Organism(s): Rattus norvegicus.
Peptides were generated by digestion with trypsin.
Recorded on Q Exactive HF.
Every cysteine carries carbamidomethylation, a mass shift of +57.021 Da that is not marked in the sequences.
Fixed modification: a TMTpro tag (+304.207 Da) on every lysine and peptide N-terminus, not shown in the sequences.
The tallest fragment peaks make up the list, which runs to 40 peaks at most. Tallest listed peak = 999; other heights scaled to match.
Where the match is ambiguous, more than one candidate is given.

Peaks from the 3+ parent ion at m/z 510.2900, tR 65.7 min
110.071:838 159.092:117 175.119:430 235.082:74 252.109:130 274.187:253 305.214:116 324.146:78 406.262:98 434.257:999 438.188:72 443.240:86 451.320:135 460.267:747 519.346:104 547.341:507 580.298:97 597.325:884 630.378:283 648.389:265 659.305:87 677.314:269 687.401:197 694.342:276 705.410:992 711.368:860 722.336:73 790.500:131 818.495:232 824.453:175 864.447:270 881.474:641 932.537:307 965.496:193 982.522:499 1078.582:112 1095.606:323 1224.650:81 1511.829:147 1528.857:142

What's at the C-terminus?
R (arginine).

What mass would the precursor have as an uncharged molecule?
1527.848 Da, found by subtracting 1.00728 from the m/z and multiplying the difference by 3.

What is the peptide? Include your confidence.
ELTGLNHWVR (confidence 99%)

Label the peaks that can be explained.
110.071: Imm-H
159.092: Imm-W
175.119: y_1
252.109: internal NH
274.187: y_2
305.214: cleaved tag
324.146: internal HW
406.262: a_1
434.257: b_1
438.188: internal NHW
443.240: y_3-NH3
460.267: y_3
519.346: a_2
547.341: b_2
580.298: y_4-NH3
597.325: y_4
630.378: b_3-H2O
648.389: b_3
687.401: b_4-H2O
694.342: y_5-NH3
705.410: b_4
711.368: y_5
790.500: a_5
818.495: b_5
824.453: y_6
864.447: y_7-NH3
881.474: y_7
932.537: b_6
965.496: y_8-NH3
982.522: y_8
1078.582: y_9-NH3
1095.606: y_9
1528.857: parent

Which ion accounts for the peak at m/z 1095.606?
The peak at m/z 1095.606 is y_9: the last 9 residues (LTGLNHWVR), charge 1+.